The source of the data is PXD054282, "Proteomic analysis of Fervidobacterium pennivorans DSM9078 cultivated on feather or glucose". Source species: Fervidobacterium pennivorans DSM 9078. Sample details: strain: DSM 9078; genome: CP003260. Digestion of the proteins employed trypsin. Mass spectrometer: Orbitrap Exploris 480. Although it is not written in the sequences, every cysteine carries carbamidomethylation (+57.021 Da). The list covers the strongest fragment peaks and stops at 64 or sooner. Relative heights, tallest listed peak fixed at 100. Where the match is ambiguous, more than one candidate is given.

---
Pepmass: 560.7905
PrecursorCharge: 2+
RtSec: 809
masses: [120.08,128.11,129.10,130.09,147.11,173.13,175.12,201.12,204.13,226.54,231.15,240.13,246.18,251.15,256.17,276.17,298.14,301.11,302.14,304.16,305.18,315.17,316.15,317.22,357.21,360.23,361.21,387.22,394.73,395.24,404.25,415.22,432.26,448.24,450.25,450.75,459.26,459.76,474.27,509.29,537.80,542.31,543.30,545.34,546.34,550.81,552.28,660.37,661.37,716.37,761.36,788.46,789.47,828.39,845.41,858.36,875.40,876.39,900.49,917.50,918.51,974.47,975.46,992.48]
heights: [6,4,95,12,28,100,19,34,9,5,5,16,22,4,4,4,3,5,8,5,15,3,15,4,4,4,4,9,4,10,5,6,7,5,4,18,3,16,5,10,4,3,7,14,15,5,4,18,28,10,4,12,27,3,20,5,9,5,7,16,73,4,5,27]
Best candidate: KFENQNNVK
Probability: 0.99
Mods: none
Calculated mass: 1119.5673 Da
Intensity explained: 30%
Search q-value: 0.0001
From protein: RND superfamily exporter (Ferpe_1943, H9UEP9)
Protein positions: 214-222
Peak labels: imm(F) = 120.08, y1-H2O = 129.10, y1-NH3 = 130.09, y1 = 147.11, y2 = 246.18, b2 = 276.17, y3 = 360.23, y4 = 474.27, precursor-NH3^2 = 552.28, y6 = 716.37, b6 = 761.36, y7-NH3 = 828.39, y7 = 845.41, b7 = 875.40, b8 = 974.47, y8-NH3 = 975.46, y8 = 992.48